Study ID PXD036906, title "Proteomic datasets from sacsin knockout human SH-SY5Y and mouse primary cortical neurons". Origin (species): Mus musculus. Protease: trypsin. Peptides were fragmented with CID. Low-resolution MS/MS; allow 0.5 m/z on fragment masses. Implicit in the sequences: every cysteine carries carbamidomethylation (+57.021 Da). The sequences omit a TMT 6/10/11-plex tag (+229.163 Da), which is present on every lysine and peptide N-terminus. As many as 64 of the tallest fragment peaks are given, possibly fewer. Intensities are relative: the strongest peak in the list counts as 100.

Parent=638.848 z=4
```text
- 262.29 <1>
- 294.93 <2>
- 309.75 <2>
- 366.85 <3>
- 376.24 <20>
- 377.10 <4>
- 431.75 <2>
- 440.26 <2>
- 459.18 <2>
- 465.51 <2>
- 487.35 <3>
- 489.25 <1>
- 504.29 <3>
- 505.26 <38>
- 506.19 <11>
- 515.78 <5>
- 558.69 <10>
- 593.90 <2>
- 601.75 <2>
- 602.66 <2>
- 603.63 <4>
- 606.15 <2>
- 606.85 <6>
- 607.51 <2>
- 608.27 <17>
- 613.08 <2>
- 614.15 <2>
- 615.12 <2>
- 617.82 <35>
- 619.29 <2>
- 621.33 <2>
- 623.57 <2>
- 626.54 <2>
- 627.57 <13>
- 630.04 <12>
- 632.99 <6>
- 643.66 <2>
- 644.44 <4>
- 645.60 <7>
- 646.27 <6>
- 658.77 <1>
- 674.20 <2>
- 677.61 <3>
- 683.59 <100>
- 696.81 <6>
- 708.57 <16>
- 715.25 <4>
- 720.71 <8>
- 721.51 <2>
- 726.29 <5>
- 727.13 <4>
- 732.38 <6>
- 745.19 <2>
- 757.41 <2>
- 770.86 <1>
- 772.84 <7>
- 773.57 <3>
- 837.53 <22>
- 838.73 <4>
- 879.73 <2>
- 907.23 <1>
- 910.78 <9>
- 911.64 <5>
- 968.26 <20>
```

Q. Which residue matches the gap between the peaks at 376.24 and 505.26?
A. The residue mass of glutamate (E) is 129.04, which matches the gap of 129.02.

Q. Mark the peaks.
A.
y1 +K: 376.24
y2 +E: 505.26
y4 +NI: 732.38
b7++: 608.27
b10++ +AEE: 772.84
b11++ +E: 837.53
b12++ +F: 910.78
b13++ +N: 968.26
y2-H2O: 487.35
b9++ or y14+++: 708.57
y1 isotope: 377.10
y2 isotope: 506.19

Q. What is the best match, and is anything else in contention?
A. AEEIDAKAEEEFNIEK - secure